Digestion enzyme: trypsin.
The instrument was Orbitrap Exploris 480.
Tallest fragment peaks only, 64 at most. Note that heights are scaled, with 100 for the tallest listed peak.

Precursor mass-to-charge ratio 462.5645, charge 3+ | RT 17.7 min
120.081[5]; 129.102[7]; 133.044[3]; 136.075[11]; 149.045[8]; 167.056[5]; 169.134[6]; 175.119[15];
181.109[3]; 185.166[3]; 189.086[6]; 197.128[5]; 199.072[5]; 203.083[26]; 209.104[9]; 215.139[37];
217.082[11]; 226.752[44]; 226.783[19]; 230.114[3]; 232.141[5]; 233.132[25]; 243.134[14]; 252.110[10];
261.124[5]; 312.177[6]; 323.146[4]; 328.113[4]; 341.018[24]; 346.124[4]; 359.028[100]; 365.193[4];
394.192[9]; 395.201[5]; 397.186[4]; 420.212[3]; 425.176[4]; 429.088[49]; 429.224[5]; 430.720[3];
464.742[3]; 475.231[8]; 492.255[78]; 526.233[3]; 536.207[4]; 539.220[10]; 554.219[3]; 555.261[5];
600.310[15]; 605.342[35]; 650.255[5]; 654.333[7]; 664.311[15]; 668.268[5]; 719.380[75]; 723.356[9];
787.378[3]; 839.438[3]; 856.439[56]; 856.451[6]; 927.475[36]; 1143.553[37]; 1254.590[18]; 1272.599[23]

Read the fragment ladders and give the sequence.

Precursor m/z = 462.5645, charge = 3+, neutral mass = 1384.672 Da.

y ions: C-terminus first, starting mass water plus a proton (19.018):
y1 175.119: +156.101 = R
y2 232.141: +57.022 = G
y3 395.201: +163.060 = Y
y4 492.255: +97.054 = P
y5 605.342: +113.087 = L/I
y6 719.380: +114.038 = N
y7 856.439: +137.059 = H
y8 927.475: +71.036 = A
y10 1143.553: +216.078 = perhaps D + T, or E + S (order unknown)
y11 1272.599: +129.046 = E
From: last y ion; to: whole peptide (MH+); difference: 113.08 = L/I

From these steps alone: LE[gap 216.078]AHNLPYGR. Each L may be isoleucine.

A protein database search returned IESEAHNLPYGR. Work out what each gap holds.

- SE: calculated 216.075, observed 216.078
Total: 1384.674 Da calculated, 1384.672 Da from the precursor.

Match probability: 0.99
Fragment ions: 136.075 [immonium Y], 175.119 [y1], 181.109 [int. AH-CO], 189.086 [int. ES-CO], 199.072 [int. ES-H2O], 209.104 [int. AH], 215.139 [a2], 217.082 [int. ES], 232.141 [y2], 243.134 [b2], 252.110 [int. HN], 261.124 [int. PY], 323.146 [int. AHN], 328.113 [int. ESE-H2O], 346.124 [int. ESE], 365.193 [int. HNL], 395.201 [y3], 420.212 [y7-NH3^2+], 425.176 [int. SEAH], 475.231 [y4-NH3], 492.255 [y4], 605.342 [y5], 719.380 [y6], 856.439 [y7], 927.475 [y8], 1143.553 [y10], 1254.590 [y11-H2O], 1272.599 [y11]